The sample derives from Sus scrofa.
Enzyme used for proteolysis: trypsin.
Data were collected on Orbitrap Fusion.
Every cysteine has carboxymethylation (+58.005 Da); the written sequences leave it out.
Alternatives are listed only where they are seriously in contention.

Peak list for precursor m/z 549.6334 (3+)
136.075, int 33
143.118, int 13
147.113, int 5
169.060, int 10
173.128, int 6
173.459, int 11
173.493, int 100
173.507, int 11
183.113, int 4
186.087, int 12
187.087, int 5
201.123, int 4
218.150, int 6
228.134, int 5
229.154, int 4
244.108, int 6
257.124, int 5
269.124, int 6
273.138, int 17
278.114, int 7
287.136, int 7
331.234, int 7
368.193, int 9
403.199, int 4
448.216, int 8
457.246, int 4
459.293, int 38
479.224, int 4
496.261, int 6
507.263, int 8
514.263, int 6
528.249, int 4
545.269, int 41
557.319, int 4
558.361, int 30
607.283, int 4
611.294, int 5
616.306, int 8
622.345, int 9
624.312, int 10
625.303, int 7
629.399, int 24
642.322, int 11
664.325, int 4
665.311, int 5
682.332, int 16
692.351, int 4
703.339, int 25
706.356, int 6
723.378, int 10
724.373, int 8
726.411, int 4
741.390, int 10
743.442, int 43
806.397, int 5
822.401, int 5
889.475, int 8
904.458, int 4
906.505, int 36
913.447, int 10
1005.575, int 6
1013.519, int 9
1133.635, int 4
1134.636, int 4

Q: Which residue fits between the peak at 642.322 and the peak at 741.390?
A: The peaks are 99.068 apart, matching valine (V) with residue mass 99.068.

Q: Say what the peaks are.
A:
| m/z | ion |
|---|---|
| 136.075 | immonium Y |
| 147.113 | y1 |
| 169.060 | b2-NH3 |
| 186.087 | b2 |
| 201.123 | y2-NH3 |
| 218.150 | y2 |
| 228.134 | internal VQ |
| 257.124 | internal QQ |
| 269.124 | b3-H2O |
| 278.114 | internal YN |
| 287.136 | b3 |
| 331.234 | y3 |
| 368.193 | b4-H2O |
| 459.293 | y5 |
| 514.263 | b5 |
| 558.361 | y6 |
| 624.312 | b6-H2O |
| 629.399 | y7 |
| 642.322 | b6 |
| 723.378 | b7-H2O |
| 726.411 | y8-NH3 |
| 741.390 | b7 |
| 743.442 | y8 |
| 889.475 | y9-NH3 |
| 904.458 | b8 |
| 906.505 | y9 |
| 1005.575 | y10 |
| 1133.635 | y11 |
| 1134.636 | y11 isotope |

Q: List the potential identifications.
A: GQTVQQVYNAVGALAK, almost certain

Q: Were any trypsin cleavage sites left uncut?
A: No missed cleavages.

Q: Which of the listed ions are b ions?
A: b2, b3, b5, b6, b7 and b8.

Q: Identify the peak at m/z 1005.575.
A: m/z 1005.575 corresponds to y10, i.e. the last 10 residues (VYNAVGALAK), charge 1+.